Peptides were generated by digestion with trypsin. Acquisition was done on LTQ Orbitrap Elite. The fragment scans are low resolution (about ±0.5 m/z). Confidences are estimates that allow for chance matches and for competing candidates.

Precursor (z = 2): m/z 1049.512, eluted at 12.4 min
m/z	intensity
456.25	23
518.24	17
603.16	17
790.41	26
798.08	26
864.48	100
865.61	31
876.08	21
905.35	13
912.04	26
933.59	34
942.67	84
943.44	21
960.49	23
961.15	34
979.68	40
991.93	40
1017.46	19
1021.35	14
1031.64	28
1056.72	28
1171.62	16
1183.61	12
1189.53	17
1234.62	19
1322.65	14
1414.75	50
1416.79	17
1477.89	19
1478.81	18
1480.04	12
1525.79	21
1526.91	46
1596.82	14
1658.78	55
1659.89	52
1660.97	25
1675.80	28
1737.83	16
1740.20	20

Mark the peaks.
  864.48 y8
  979.68 y9
  1189.53 y11
  1414.75 y13
  1658.78 y15
  942.67 y17++
  991.93 y18++
  1234.62 b11
  1171.62 y11-H2O
  933.59 y17-H2O++
  1477.89 b14-H2O
  865.61 y8 isotope
  1478.81 b14-H2O isotope
  1659.89 y15 isotope

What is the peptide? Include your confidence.
DVPKPM(ox)PQPIDSSSPFPKD - good, 95%

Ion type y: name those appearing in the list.
y8, y9, y11, y13, y15, y17 and y18.

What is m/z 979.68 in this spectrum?
The m/z 979.68 peak is y9, meaning the last 9 residues (DSSSPFPKD), charge 1+.

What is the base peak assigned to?
The peak at m/z 864.48 belongs to y8, i.e. the last 8 residues (SSSPFPKD), charge 1+.